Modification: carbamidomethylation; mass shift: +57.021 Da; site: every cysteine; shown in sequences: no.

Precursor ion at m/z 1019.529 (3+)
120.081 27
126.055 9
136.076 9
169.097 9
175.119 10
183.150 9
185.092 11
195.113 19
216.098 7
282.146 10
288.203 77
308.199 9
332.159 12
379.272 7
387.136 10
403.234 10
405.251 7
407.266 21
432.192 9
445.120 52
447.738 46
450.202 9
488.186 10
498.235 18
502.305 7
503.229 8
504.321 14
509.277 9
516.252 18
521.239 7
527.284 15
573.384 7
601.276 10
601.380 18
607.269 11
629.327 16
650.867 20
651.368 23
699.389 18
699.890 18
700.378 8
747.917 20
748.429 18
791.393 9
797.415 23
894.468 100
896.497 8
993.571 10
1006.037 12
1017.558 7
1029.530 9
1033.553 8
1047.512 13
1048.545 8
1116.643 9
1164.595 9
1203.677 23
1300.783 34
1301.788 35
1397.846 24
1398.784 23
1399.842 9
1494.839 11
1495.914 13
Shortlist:
- ASGSFAPISQTPPSFSPPPPLVPPAPEDLR | 90%
Modified residues: none
Formula: C141H214N34O42
Monoisotopic mass: 3055.5655 Da
Bonds covered: 14 of 29
Organism: Homo sapiens
Precursor neutral mass: 3055.565 Da
Assignments:
| m/z | ion |
|---|---|
| 894.468 | y8 |
| 288.203 | y2 |
| 447.738 | y8^2 |
| 120.081 | F immonium |
| 797.415 | y7 |
| 651.368 | y12^2 M+1 |
| 1203.677 | y11 |
| 407.266 | internal-PPLV |
| 650.867 | y12^2 |
| 747.917 | y14^2 |
| 195.113 | internal-PP |
| 699.890 | y13^2 M+1 |
| 699.389 | y13^2 |
| 629.327 | y5 |
| 527.284 | internal-PISQT |
| 504.321 | internal-PPPLV |
| 1047.512 | b11 |
| 332.159 | internal-PSF |
| 607.269 | internal-PPAPED |
| 1494.839 | y14 |
| 185.092 | internal-PS |
| 175.119 | y1 |
| 282.146 | internal-PPS |
| 403.234 | y3 |
| 450.202 | b5 |
| 308.199 | internal-PPL |
| 432.192 | b5-H2O |
| 169.097 | internal-AP |
| 503.229 | b6-H2O |
| 521.239 | b6 |
| 405.251 | internal-PPPL |
| 502.305 | internal-PPPPL |
| 216.098 | b3 |

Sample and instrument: This sample is of Homo sapiens origin. The sample: material: umbilical artery; treatment: native (not decellularized). Proteins were digested with trypsin. Instrument used: LTQ. Fragmentation used: HCD.